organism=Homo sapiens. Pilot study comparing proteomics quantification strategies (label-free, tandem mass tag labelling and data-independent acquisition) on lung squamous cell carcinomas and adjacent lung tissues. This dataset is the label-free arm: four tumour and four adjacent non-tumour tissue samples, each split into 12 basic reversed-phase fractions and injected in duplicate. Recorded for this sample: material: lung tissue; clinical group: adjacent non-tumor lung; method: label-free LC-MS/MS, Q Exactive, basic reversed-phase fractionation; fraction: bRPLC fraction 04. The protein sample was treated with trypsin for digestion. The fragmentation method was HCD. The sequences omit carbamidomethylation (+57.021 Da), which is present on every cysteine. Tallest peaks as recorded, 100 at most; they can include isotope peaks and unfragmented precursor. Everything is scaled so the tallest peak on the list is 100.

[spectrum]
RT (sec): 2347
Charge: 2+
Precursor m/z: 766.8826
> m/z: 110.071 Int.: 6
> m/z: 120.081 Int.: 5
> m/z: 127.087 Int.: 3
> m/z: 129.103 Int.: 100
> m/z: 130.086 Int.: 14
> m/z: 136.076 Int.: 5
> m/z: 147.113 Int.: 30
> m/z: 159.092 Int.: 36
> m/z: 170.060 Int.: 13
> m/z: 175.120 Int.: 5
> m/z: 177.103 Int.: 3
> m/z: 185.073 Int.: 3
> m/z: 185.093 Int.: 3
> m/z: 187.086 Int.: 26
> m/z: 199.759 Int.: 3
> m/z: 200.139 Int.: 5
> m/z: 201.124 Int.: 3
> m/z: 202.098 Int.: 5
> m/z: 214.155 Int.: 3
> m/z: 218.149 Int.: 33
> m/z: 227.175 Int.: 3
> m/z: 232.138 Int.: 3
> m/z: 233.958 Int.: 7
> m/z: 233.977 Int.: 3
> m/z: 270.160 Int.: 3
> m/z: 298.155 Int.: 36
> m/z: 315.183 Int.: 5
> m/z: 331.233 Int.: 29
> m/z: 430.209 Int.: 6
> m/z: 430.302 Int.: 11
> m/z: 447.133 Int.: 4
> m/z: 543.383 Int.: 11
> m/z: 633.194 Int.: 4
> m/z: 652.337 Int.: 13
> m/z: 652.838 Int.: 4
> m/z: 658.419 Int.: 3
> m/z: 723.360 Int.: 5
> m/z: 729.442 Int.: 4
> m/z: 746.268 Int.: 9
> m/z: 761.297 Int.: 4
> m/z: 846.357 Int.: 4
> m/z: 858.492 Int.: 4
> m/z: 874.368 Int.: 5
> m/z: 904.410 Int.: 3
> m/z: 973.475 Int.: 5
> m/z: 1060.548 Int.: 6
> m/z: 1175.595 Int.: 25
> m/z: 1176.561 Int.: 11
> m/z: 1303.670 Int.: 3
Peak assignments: {"129.103": "y1-18", "130.086": "y1-17", "147.113": "y1", "159.092": "immonium W", "200.139": "y2-18", "201.124": "y2-17", "202.098": "a1", "218.149": "y2", "331.233": "y3", "430.302": "y4", "447.133": "DSDE internal", "543.383": "y5", "652.337": "y12^2", "652.838": "y12^2 M+1", "658.419": "y6", "729.442": "y7", "858.492": "y8", "1060.548": "y10", "1175.595": "y11", "1303.670": "y12"}
ID: (carb)-WKDSDEADLVLAK
Assignment confidence: almost certain, 99%
Alternatives: -
Molecular formula: C67H105N17O24; Explained intensity: 64%; Bonds covered: 11 of 12; Protein's organism: Homo sapiens